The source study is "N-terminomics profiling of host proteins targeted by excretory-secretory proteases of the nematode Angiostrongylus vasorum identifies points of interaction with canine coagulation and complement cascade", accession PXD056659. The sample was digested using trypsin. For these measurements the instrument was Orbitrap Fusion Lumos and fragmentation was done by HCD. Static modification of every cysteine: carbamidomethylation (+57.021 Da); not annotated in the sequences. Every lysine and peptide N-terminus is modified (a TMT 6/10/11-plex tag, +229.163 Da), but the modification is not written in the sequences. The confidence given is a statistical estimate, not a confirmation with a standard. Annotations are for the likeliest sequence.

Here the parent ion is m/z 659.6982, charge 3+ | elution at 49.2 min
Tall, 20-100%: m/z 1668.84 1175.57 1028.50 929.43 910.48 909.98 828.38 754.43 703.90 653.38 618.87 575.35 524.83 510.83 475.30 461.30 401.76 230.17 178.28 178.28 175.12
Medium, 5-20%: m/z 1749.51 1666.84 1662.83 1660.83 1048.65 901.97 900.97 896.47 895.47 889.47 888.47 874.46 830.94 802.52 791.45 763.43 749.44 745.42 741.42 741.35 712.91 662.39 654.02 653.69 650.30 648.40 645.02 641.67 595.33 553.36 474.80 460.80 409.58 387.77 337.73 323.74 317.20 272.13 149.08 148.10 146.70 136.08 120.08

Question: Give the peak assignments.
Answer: 175.12 [y1 +R], 741.35 [y6], 828.38 [y7 +S], 929.43 [y8 +T], 1028.50 [y9 +V], 1175.57 [y10 +F], 830.94 [y12^2 +KQ], 317.20 [b1 +S], 337.73 [b2^2 +K], 802.52 [b3 +Q], 401.76 [b3^2], 475.30 [b4^2 +F], 1048.65 [b5 +V], 524.83 [b5^2], 575.35 [b6^2 +T], 618.87 [b7^2 +S], 662.39 [b8^2 +S], 712.91 [b9^2 +T], 763.43 [b10^2 +T], 272.13 [y2-NH3], 653.38 [b8-H2O^2], 703.90 [b9-H2O^2], 754.43 [b10-H2O^2], 653.69 [p-H2O^3], 654.02 [p-NH3^3], 120.08 [imm(F)], 136.08 [imm(Y)], 230.17 [intact tag]

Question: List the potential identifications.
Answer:
1. SKQFVTSSTTYNR: 99%

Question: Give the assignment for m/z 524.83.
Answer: The annotation at m/z 524.83 is b5^2, which stands for the first 5 residues (SKQFV), charge 2+.

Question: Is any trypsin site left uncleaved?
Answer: Yes, 1: after K2.

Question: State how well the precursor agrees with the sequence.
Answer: The expected m/z is 659.6984, making the error -0.3 ppm.